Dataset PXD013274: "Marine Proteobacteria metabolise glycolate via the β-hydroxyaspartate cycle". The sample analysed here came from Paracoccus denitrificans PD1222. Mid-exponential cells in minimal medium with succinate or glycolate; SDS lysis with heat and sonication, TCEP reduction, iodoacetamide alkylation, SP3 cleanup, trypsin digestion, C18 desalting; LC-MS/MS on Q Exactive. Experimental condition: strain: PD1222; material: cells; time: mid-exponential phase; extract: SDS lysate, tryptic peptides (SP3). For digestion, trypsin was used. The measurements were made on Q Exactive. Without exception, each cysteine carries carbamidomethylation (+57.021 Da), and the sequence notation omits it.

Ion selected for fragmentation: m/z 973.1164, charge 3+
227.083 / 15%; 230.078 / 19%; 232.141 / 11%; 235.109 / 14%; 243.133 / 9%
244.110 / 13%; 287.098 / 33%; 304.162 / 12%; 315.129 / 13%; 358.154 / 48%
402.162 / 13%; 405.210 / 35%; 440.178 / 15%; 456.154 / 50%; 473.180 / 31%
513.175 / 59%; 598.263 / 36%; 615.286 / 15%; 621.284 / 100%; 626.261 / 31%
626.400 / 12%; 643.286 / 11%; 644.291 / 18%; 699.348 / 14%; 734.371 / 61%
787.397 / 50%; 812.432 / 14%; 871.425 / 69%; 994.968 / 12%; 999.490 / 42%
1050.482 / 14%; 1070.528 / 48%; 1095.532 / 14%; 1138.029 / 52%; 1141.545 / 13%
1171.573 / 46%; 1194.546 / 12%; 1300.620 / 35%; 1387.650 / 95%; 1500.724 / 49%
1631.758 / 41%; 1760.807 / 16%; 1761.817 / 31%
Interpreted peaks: y2 at 304.162, y3 at 405.210, y5 at 621.284, y6 at 734.371, y7 at 871.425, y8 at 999.490, y9 at 1070.528, y10 at 1171.573, y11 at 1300.620, y12 at 1387.650, y13 at 1500.724, y14 at 1631.758, y15 at 1760.807, y17(2+) at 994.968, y20(2+) at 1138.029, b2 at 244.110, b3 at 358.154, b4 at 473.180, b6 at 643.286, y18-NH3(2+) at 1050.482, b4-NH3 at 456.154, b5-NH3 at 513.175, b6-NH3 at 626.261, int ND at 230.078, int IE at 243.133, int GND at 287.098, int AQD at 315.129, int SAQD at 402.162, y15 13C at 1761.817
Proposed sequence: WGNDGLSAQDIEMLSETAQHISETER (0.99)
Theoretical neutral mass: 2916.3196 Da
Precursor mass error: +2.7 ppm
Bonds covered: 18 of 25
Source protein: Ribonuclease R (rnr, A1B5Z3)
Organism: Paracoccus denitrificans
Order taken from the database: W1-G2, G5-L6, S7-Q9, D10-I11, S22-E23, E25-R26